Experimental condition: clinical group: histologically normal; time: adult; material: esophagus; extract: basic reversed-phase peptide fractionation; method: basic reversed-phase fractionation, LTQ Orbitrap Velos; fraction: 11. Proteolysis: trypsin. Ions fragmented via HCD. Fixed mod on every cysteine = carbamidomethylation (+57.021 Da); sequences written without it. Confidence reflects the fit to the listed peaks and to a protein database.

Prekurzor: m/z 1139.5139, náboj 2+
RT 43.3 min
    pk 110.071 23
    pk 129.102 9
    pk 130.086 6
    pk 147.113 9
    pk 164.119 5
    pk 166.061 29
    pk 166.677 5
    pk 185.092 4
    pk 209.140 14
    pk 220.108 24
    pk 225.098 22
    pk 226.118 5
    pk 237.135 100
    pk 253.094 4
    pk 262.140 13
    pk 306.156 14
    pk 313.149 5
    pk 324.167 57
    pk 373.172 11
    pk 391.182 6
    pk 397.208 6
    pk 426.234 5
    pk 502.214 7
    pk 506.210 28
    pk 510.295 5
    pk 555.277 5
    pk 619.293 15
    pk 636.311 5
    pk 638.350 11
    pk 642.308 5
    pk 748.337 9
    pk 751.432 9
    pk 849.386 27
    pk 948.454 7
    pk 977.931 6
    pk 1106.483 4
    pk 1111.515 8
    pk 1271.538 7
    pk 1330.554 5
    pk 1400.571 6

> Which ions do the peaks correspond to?
110.071 -> immonium H, 129.102 -> y1-H2O, 130.086 -> y1-NH3, 147.113 -> y1, 185.092 -> internal-SP, 209.140 -> a2, 225.098 -> internal-HS, 237.135 -> b2, 262.140 -> y2, 306.156 -> b3-H2O, 313.149 -> internal-PSGA, 324.167 -> b3, 373.172 -> y3-H2O, 391.182 -> y3, 426.234 -> internal-PSGAL, 506.210 -> y4, 555.277 -> internal-PSGALE, 619.293 -> y5, 636.311 -> b7, 748.337 -> y6, 849.386 -> y7, 948.454 -> y8, 977.931 -> y17(2+), 1111.515 -> y9, 1271.538 -> y10

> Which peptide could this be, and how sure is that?
VHSPSGALEECYVTEIDQ(deam)DK
Probability correct: 0.99

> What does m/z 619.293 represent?
The peak at m/z 619.293 is assigned to y5, which represents the last 5 residues (IDQDK), charge 1+.

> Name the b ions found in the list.
b2, b3 and b7.

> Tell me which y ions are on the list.
y1, y2, y3, y4, y5, y6, y7, y8, y9, y10 and y17.

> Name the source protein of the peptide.
Filamin-A (FLNA, P21333), residues 2368 to 2387.